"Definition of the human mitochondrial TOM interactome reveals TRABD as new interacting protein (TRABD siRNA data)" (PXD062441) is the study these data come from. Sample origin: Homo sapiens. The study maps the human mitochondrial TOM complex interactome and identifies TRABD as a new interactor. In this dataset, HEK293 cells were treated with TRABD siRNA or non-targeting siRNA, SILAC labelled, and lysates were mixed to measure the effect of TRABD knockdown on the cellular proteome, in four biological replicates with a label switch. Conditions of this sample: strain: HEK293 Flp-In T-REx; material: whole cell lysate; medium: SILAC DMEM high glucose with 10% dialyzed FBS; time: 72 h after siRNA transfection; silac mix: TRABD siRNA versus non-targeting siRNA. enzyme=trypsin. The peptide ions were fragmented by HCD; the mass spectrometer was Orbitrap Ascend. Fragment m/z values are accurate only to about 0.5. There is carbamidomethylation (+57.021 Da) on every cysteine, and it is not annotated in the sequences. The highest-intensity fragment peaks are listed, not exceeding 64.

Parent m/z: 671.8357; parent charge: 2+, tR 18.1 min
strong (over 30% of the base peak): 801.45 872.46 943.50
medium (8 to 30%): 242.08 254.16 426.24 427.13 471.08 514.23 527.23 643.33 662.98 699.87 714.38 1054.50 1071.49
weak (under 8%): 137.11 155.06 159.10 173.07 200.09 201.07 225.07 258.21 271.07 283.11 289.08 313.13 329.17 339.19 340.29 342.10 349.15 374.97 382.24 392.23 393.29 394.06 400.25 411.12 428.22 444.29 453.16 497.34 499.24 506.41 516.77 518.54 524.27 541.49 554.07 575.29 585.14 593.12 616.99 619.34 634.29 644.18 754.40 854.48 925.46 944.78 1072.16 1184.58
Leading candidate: ASIQAASAESSGQK(+8.01)
ID confidence: 0.99
Modified residues: a heavy SILAC label on K14
Molecular formula: C47[13C]6H91N15[15N]2O23
Precursor error: -3.5 ppm
Share of listed intensity explained: 69%
Neutral mass: 1341.657 Da
What each peak is:
| m/z | ion |
|---|---|
| 943.50 | y10 |
| 872.46 | y9 |
| 801.45 | y8 |
| 714.38 | y7 |
| 514.23 | y5 |
| 1054.50 | y11-NH3 |
| 254.16 | b3-H2O |
| 427.13 | y4 |
| 1071.49 | y11 |
| 527.23 | y11-H2O++ |
| 662.98 | prec-H2O++ |
| 471.08 | b5 |
| 643.33 | y6 |
| 340.29 | y3 |
| 524.27 | b6-H2O |
| 137.11 | y1-H2O |
| 159.10 | b2 |
| 283.11 | y2 |
| 428.22 | y4 isotope |
| 400.25 | b4 |
| 925.46 | y10-H2O |
| 497.34 | y5-NH3 |
| 1184.58 | y12 |
| 644.18 | y6 isotope |
| 155.06 | y1 |
| 382.24 | b4-H2O |
| 453.16 | b5-H2O |
| 854.48 | y9-H2O |